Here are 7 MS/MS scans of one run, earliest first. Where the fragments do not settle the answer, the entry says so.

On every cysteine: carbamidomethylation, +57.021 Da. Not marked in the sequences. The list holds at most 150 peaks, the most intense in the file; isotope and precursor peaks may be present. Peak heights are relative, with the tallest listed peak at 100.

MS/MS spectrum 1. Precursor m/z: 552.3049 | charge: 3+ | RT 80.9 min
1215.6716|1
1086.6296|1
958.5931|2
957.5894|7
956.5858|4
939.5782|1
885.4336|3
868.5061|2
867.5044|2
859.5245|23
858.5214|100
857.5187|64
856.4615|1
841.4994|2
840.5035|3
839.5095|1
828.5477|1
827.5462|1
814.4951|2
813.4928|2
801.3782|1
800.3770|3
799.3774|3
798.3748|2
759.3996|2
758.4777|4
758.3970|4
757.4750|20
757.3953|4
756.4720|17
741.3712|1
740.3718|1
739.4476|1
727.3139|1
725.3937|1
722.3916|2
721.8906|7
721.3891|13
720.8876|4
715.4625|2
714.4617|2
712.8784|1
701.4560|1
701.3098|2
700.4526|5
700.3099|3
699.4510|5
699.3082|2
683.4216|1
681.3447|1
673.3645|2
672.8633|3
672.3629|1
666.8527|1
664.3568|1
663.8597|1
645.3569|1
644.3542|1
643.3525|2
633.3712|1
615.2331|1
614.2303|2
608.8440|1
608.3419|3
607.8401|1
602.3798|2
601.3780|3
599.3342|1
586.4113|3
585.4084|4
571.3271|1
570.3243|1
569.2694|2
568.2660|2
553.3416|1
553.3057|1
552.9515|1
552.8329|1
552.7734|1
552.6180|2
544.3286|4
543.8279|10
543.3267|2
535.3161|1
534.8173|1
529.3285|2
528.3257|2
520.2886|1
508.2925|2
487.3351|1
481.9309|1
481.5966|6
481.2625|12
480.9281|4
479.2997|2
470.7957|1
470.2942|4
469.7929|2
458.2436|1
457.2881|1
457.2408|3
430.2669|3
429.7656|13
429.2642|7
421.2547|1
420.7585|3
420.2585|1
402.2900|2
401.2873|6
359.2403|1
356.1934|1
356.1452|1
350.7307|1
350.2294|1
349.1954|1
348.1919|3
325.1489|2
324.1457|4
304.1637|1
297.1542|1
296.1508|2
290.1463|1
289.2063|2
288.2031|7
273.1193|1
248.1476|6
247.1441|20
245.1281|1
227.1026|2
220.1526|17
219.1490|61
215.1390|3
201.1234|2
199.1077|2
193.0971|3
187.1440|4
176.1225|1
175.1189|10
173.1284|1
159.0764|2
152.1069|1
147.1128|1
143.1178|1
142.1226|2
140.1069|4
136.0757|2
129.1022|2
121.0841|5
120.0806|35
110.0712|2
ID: LTPEEEEILNKK(prop)R
Certainty: very low
Also possible: none close
Peak identities: 175.12 -> y1, 176.12 -> y1 M+1, 187.14 -> a2, 215.14 -> b2, 359.24 -> y2, 469.79 -> y7-18(2+), 480.93 -> y11(3+), 487.34 -> y3, 601.38 -> y4, 602.38 -> y4 M+1, 607.84 -> y9(2+), 672.36 -> y10(2+), 714.46 -> y5, 715.46 -> y5 M+1, 720.89 -> y11(2+), 827.55 -> y6, 956.59 -> y7

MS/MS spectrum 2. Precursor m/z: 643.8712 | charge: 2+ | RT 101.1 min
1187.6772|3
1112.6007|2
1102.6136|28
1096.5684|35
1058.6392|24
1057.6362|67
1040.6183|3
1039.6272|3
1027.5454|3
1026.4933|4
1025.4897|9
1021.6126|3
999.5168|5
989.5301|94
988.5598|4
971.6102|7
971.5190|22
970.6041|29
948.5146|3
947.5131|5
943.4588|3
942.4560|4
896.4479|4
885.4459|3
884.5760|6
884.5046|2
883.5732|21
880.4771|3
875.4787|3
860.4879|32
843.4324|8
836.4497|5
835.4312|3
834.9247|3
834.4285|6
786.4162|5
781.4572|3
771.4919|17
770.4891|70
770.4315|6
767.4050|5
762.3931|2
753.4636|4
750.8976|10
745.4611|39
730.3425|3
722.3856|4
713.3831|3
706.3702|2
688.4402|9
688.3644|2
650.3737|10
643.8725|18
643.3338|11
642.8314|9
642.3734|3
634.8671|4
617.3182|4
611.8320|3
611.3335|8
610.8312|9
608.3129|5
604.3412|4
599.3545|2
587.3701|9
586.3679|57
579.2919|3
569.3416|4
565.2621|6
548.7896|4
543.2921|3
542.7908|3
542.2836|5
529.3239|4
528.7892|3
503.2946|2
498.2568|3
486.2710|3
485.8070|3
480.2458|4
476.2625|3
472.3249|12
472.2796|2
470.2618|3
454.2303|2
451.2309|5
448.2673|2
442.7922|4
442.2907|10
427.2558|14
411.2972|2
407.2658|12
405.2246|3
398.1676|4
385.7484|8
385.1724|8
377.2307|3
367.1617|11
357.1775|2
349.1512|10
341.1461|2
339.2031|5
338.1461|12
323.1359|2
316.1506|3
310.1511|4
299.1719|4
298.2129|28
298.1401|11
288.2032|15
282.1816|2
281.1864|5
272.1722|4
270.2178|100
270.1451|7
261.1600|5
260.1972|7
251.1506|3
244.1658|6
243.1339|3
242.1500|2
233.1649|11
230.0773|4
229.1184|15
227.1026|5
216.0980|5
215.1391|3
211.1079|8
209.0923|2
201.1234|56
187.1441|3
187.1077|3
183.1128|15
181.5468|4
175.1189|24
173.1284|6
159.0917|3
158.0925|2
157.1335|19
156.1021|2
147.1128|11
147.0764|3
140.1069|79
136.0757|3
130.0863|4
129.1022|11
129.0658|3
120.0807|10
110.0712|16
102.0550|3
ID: K(prop)LEDGPK(prop)FLK
Certainty: high
Also possible: none close
Peak identities: 102.06 -> Imm-E, 120.08 -> Imm-F, 129.10 -> y1-18, 130.09 -> y1-17, 147.11 -> y1, 157.13 -> a1, 260.20 -> y2, 270.22 -> a2, 281.19 -> b2-17, 298.21 -> b2, 339.20 -> GPK(prop) internal, 407.27 -> y3, 427.26 -> b3, 454.23 -> DGPK(prop) internal, 486.27 -> GPK(prop)F internal, 542.28 -> b4, 543.29 -> b4 M+1, 634.87 -> parent-18(2+), 643.87 -> parent(2+), 688.44 -> y5, 745.46 -> y6, 860.49 -> y7, 880.48 -> b7, 971.52 -> y8-18, 989.53 -> y8, 1027.55 -> b8, 1102.61 -> y9

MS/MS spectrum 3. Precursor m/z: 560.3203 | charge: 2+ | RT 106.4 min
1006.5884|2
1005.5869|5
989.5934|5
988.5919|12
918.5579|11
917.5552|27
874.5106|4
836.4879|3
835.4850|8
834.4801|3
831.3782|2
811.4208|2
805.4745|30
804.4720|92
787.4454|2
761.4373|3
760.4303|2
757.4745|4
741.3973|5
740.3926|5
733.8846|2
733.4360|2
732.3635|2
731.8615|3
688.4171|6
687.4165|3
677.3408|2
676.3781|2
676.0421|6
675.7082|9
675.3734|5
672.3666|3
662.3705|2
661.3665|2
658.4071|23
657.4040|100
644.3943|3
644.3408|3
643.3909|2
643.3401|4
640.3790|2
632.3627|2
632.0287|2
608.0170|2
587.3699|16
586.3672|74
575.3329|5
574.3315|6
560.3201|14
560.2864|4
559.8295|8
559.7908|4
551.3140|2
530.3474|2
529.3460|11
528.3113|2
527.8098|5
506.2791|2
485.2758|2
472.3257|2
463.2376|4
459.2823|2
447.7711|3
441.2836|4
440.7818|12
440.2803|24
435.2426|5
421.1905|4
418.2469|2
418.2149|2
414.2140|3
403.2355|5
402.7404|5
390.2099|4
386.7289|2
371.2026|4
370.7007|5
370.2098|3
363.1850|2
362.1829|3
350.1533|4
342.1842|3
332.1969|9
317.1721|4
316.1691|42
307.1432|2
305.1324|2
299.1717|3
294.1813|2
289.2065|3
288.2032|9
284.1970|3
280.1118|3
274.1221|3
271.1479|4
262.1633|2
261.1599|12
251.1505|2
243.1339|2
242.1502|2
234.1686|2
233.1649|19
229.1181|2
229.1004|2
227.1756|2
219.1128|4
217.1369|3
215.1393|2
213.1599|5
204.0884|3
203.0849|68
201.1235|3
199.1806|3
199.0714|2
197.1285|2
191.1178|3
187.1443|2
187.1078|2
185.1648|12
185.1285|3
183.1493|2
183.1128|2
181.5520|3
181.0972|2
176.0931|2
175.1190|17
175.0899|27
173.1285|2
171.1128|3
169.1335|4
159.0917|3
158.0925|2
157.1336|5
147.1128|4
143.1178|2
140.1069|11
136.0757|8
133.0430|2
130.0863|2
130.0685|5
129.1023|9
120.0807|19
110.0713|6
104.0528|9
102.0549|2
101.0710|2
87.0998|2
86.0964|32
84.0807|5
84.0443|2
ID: MALFAGGK(prop)LR
Certainty: high
Also possible: none close
Peak identities: 86.10 -> Imm-L/I, 87.10 -> Imm-L/I M+1, 104.05 -> Imm-M, 120.08 -> Imm-F, 157.13 -> AL-28 internal, 158.09 -> y1-17, 175.09 -> a2, 175.12 -> y1, 176.09 -> a2 M+1, 185.13 -> AL internal, 191.12 -> FA-28 internal, 203.08 -> b2, 204.09 -> b2 M+1, 219.11 -> FA internal, 233.16 -> LF-28 internal, 234.17 -> LF-28 internal M+1, 242.15 -> GK(prop) internal, 261.16 -> LF internal, 262.16 -> LF internal M+1, 288.20 -> y2, 289.21 -> y2 M+1, 299.17 -> GGK(prop) internal, 316.17 -> b3, 317.17 -> b3 M+1, 332.20 -> ALF internal, 370.21 -> AGGK(prop) internal, 402.74 -> y7(2+), 403.24 -> ALFA internal, 435.24 -> a4, 459.28 -> y8(2+), 463.24 -> b4, 472.33 -> y3, 529.35 -> y4, 530.35 -> y4 M+1, 551.31 -> parent-18(2+), 560.32 -> parent(2+), 586.37 -> y5, 587.37 -> y5 M+1, 640.38 -> y6-17, 657.40 -> y6, 658.41 -> y6 M+1, 787.45 -> y7-17, 804.47 -> y7, 805.47 -> y7 M+1, 917.56 -> y8, 918.56 -> y8 M+1, 988.59 -> y9, 989.59 -> y9 M+1

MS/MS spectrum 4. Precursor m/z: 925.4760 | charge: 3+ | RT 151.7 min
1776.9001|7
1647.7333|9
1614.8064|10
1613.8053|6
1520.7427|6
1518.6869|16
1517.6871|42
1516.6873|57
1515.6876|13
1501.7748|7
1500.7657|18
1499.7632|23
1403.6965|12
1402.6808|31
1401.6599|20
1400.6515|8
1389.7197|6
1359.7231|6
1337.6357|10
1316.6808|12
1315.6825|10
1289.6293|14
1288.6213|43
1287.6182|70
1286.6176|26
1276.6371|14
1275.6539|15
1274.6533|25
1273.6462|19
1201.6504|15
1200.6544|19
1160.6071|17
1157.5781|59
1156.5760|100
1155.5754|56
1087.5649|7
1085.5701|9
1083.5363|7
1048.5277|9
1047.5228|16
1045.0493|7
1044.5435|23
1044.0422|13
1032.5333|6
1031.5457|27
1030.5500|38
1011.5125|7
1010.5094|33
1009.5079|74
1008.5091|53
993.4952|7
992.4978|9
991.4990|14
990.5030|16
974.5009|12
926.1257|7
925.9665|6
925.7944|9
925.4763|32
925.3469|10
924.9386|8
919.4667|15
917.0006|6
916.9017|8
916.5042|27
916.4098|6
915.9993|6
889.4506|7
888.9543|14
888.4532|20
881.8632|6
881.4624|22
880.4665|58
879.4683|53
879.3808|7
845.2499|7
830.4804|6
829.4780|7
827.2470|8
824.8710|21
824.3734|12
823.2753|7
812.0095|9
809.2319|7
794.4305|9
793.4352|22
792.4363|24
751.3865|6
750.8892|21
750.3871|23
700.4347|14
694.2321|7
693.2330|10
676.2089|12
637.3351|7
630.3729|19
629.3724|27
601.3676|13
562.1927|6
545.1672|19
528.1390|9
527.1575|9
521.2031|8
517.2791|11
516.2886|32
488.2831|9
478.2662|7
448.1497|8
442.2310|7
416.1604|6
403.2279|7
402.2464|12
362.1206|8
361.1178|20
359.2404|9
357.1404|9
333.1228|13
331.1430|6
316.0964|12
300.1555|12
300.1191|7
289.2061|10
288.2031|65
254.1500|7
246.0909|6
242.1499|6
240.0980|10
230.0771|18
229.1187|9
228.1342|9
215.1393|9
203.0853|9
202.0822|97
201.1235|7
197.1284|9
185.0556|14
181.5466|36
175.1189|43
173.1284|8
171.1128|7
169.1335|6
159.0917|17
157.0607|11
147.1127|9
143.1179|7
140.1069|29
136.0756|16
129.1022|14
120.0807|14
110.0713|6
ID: KK(prop)EQWYAGINPSDGINSEVLEAIR isolated at M+1
Certainty: low
Also possible: K(prop)KEQWYAGINPSDGINSEVLEAIR isolated at M+1 (very low)
Peak identities (top candidate): 136.08 -> Imm-Y, 159.09 -> Imm-W, 175.12 -> y1, 242.15 -> AGI internal, 288.20 -> y2, 289.21 -> y2 M+1, 300.12 -> PSD internal, 357.14 -> PSDG internal, 359.24 -> y3, 442.23 -> K(prop)EQ internal, 488.28 -> y4, 601.37 -> y5, 700.43 -> y6, 750.39 -> y14(2+), 750.89 -> y14(2+) M+1, 751.39 -> y14(2+) M+2, 829.48 -> y7, 830.48 -> y7 M+1, 916.50 -> y8, 919.47 -> b6, 990.50 -> b7, 991.50 -> b7 M+1, 992.50 -> b7 M+2, 993.50 -> b7 M+3, 1009.51 -> y19(2+), 1030.55 -> y9, 1031.55 -> y9 M+1, 1047.52 -> b8, 1048.53 -> b8 M+1, 1160.61 -> b9, 1200.65 -> y11, 1201.65 -> y11 M+1, 1274.65 -> b10, 1275.65 -> b10 M+1, 1315.68 -> y12, 1316.68 -> y12 M+1, 1499.76 -> y14, 1500.77 -> y14 M+1, 1501.77 -> y14 M+2, 1613.81 -> y15, 1614.81 -> y15 M+1

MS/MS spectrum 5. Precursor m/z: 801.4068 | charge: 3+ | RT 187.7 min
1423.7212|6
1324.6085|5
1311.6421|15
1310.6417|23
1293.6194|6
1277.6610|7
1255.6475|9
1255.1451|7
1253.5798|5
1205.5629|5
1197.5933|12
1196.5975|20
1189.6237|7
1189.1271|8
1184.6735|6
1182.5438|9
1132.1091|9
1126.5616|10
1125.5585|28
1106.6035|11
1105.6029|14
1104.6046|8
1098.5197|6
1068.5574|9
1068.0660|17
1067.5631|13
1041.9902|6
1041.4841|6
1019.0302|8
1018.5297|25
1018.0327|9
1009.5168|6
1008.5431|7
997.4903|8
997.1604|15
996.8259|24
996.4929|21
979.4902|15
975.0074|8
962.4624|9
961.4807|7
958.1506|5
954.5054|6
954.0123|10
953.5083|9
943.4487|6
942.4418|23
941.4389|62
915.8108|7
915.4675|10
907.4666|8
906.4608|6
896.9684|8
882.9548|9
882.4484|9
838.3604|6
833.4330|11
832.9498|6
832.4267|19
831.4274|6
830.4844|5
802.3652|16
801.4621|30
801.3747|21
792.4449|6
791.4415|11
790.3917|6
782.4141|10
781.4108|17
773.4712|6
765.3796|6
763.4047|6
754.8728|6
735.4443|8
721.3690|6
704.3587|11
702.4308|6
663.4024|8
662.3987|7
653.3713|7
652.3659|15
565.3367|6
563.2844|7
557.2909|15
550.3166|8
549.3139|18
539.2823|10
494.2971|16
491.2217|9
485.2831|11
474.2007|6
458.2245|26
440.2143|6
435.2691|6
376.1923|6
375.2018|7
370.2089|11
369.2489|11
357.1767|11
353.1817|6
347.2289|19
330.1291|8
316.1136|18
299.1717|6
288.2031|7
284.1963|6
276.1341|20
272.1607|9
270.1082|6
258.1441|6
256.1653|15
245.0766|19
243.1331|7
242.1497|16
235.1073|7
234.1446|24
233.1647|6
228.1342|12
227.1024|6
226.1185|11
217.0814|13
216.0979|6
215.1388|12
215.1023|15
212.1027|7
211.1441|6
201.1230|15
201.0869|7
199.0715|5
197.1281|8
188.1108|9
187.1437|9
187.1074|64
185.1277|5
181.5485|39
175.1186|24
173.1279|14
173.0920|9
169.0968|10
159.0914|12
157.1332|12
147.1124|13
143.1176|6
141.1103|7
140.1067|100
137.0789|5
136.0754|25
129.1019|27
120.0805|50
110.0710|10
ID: TDGK(prop)VFQFLNAK(prop)CESAFLSK
Certainty: high
Also possible: none close
Peak identities: 120.08 -> Imm-F, 129.10 -> y1-18, 147.11 -> y1, 199.07 -> b2-18, 217.08 -> b2, 234.14 -> y2, 299.17 -> LNA internal, 347.23 -> y3, 357.18 -> DGK(prop) internal, 370.21 -> NAK(prop) internal, 375.20 -> VFQ internal, 440.21 -> b4-18, 458.22 -> b4, 474.20 -> K(prop)CE internal, 494.30 -> y4, 539.28 -> b5-18, 557.29 -> b5, 563.28 -> y9(2+), 565.34 -> y5, 652.37 -> y6, 653.37 -> y6 M+1, 704.36 -> b6, 763.40 -> y7-18, 781.41 -> y7, 782.41 -> y7 M+1, 832.43 -> b7, 833.43 -> b7 M+1, 941.44 -> y8, 942.44 -> y8 M+1, 943.45 -> y8 M+2, 961.48 -> b8-18, 962.46 -> b8-17, 979.49 -> b8, 1125.56 -> y9, 1126.56 -> y9 M+1, 1196.60 -> y10, 1197.59 -> y10 M+1, 1277.66 -> b11, 1293.62 -> y11-17, 1310.64 -> y11, 1311.64 -> y11 M+1, 1423.72 -> y12

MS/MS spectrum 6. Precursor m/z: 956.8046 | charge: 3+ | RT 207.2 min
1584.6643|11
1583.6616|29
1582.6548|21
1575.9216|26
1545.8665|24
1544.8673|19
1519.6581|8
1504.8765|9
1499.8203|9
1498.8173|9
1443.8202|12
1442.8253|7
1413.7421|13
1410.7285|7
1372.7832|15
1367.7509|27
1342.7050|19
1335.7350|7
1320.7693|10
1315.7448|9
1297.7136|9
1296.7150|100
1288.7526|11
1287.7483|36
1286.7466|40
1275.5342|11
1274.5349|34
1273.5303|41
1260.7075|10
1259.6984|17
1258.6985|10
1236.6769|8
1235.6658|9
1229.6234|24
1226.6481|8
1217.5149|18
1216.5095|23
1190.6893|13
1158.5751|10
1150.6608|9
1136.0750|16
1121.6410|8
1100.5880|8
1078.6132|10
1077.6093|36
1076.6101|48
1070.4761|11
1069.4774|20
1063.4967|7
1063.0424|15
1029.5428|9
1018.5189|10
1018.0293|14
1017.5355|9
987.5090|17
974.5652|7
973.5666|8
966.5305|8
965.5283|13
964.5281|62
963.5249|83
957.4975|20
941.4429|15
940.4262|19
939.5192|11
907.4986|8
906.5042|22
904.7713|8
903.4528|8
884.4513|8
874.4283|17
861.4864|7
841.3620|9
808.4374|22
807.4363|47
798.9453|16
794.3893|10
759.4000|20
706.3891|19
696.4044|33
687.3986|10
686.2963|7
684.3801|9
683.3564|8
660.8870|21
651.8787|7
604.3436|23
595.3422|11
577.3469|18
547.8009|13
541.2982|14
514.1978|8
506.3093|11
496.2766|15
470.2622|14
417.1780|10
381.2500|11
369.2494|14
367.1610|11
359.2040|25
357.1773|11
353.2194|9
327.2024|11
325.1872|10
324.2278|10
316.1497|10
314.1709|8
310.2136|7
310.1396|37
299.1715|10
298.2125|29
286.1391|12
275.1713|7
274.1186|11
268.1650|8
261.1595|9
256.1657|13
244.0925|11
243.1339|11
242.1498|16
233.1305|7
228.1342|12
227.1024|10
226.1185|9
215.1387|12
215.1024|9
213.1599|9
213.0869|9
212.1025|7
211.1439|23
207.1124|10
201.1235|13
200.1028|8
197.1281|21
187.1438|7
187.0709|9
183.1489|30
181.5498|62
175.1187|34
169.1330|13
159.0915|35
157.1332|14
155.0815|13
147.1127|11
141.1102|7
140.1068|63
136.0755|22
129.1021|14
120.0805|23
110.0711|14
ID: ASSWWTHVEMGPPDPILGVTEAFK(prop)R isolated at M+1
Certainty: low
Also possible: none close
Peak identities: 110.07 -> Imm-H, 120.08 -> Imm-F, 159.09 -> Imm-W, 175.12 -> y1, 310.14 -> PPD internal, 324.23 -> PIL internal, 367.16 -> GPPD internal, 381.25 -> PILG internal, 417.18 -> VEMG internal, 506.31 -> y3, 577.35 -> y4, 706.39 -> y5, 807.44 -> y6, 808.44 -> y6 M+1, 906.50 -> y7, 963.52 -> y8, 964.53 -> y8 M+1, 965.53 -> y8 M+2, 966.53 -> y8 M+3, 1076.61 -> y9, 1077.61 -> y9 M+1, 1078.61 -> y9 M+2, 1286.75 -> y11, 1287.75 -> y11 M+1, 1288.75 -> y11 M+2, 1498.82 -> y13, 1499.82 -> y13 M+1

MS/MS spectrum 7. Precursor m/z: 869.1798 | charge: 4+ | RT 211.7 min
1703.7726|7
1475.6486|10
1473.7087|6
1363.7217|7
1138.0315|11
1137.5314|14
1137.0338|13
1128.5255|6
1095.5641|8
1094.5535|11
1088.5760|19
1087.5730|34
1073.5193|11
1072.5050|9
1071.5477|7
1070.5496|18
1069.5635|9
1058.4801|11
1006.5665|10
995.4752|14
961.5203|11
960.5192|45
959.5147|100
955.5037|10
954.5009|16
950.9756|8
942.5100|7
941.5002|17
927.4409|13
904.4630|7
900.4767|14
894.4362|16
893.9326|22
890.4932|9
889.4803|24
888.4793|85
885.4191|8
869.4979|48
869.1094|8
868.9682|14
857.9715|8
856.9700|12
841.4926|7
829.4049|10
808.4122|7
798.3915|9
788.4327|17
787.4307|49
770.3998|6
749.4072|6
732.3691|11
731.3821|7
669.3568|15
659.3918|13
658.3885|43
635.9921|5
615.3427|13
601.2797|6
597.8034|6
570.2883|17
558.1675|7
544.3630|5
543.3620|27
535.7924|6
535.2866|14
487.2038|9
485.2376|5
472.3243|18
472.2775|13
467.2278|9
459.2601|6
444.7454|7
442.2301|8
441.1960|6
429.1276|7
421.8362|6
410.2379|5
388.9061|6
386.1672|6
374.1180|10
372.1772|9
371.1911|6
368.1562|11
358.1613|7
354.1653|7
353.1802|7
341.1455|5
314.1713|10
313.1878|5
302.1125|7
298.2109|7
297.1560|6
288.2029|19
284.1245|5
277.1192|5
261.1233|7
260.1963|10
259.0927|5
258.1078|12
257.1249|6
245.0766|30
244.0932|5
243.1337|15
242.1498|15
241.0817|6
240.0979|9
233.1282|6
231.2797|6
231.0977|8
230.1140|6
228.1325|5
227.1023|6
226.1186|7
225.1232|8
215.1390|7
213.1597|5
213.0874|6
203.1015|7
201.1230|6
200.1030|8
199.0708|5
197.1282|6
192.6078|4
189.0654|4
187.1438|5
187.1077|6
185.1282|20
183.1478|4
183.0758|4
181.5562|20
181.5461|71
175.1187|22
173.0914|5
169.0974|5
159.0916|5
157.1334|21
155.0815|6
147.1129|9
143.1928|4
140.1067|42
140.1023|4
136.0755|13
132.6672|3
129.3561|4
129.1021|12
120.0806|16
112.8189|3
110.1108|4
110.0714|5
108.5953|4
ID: ALEQQVEEMKTQLEELEDELQATEDAK(prop)LR isolated at M+1
Certainty: high
Also possible: none close
Peak identities: 155.08 -> AT-18 internal, 157.13 -> a2, 173.09 -> AT internal, 175.12 -> y1, 185.13 -> b2, 200.10 -> QA internal, 203.10 -> TE-28 internal, 213.09 -> TE-18 internal, 215.14 -> LE-28 internal, 225.12 -> LE-18 internal, 228.13 -> QV internal, 230.11 -> TQ internal, 231.10 -> TE internal, 240.10 -> EQ-18 internal, 241.08 -> EE-18 internal, 242.15 -> QL internal, 243.13 -> LE internal, 245.08 -> ED internal, 257.12 -> QQ internal, 258.11 -> EQ internal, 259.09 -> EE internal, 288.20 -> y2, 298.21 -> K(prop)L internal, 313.19 -> LQA internal, 314.17 -> b3, 353.18 -> LEQ-18 internal, 354.17 -> LEE-18 internal, 358.16 -> VEE internal, 368.16 -> EQQ-18 internal, 371.19 -> LEQ internal, 372.18 -> LEE internal, 374.12 -> EDE internal, 386.17 -> EQQ internal, 442.23 -> b4, 444.75 -> y7(2+), 472.32 -> y3, 485.24 -> EQQV internal, 487.20 -> ELED internal, 535.29 -> y9-18(2+), 535.79 -> y9-18(2+) M+1, 543.36 -> y4, 544.36 -> y4 M+1, 570.29 -> b5, 658.39 -> y5, 659.39 -> y5 M+1, 669.36 -> b6, 770.40 -> y6-17, 787.43 -> y6, 788.43 -> y6 M+1, 798.39 -> b7, 829.40 -> b14(2+), 885.42 -> b15-17(2+), 888.48 -> y7, 889.48 -> y7 M+1, 893.93 -> b15(2+), 894.44 -> b15(2+) M+1, 927.44 -> b8, 941.50 -> y8-18, 942.51 -> y8-18 M+1, 959.51 -> y8, 960.52 -> y8 M+1, 961.52 -> y8 M+2, 1058.48 -> b9, 1069.56 -> y9-18, 1070.55 -> y9-17, 1071.55 -> y9-17 M+1, 1072.51 -> b18(2+), 1087.57 -> y9, 1088.58 -> y9 M+1, 1137.03 -> b19(2+), 1137.53 -> b19(2+) M+1, 1138.03 -> b19(2+) M+2

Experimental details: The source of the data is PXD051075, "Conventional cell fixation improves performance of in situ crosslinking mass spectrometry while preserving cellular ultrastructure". Species in the dataset: Escherichia coli and Homo sapiens. Conditions of this sample: strain: A549; material: cells; treatment: 4% formaldehyde fixation; dose: 1 mM labeling reagent; time: 30 min labeling; medium: Ham's F-12K with 10% FBS. enzyme=trypsin. The instrument in this experiment was Orbitrap Eclipse; ions were fragmented by HCD.